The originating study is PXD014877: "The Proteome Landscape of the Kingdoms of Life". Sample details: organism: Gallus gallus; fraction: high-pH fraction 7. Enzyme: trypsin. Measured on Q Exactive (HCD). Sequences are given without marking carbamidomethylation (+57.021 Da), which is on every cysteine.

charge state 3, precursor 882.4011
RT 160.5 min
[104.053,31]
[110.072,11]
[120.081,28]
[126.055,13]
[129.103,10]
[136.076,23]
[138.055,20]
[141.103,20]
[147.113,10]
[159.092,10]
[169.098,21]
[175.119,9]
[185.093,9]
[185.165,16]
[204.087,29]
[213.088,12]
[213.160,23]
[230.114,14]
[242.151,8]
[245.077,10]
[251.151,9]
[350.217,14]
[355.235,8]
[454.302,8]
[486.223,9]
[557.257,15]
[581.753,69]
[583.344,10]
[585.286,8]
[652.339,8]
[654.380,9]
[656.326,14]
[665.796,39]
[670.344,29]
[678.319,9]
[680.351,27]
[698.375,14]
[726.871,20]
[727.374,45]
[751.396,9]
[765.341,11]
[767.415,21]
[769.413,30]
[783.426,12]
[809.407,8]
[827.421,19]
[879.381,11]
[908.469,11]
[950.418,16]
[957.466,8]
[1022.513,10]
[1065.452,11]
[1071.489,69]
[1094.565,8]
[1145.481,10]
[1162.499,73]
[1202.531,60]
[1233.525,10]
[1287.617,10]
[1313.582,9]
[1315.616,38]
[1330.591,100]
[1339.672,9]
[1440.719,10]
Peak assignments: {"y1 +K": 147.113, "y8": 765.341, "y9 +N": 879.381, "y10 +A": 950.418, "y11 +D": 1065.452, "y12 +P": 1162.499, "y12(2+)": 581.753, "y13 +A": 1233.525, "y14 +P": 1330.591, "y14(2+)": 665.796, "b2 +HI": 251.151, "b3 +V": 350.217, "b6 +SWG": 680.351, "b7 +F": 827.421, "b9 +ED": 1071.489, "b10 +M": 1202.531, "b11 +L": 1315.616, "y1-18": 129.103, "y12-17": 1145.481, "b7-18": 809.407, "a11": 1287.617, "int(PA-28)": 141.103, "int(PA)": 169.098, "int(PD-28)": 185.093, "int(IV-28)": 185.165, "int(PD)": 213.088, "int(IV)": 213.160, "int(ED)": 245.077, "imm M": 104.053, "imm H": 110.072, "imm F": 120.081, "imm W": 159.092}
Match: HIVSWGFEDMLPAPDANSGSSGENK
Estimated confidence: secure, 99%
Other contenders: nothing close
Modified residues: none | Elemental formula: C114H169N31O40S | Calculated mass: 2644.1864 Da | Mass error: -1.9 ppm | From protein: HECT domain E3 ubiquitin protein ligase 4 (HECTD4, A0A8V0ZZS1) | Protein's organism: Gallus gallus | Neutral mass: 2644.181 Da | Order taken from the database: H1-I2, S4-G6, E8-D9, S18-N24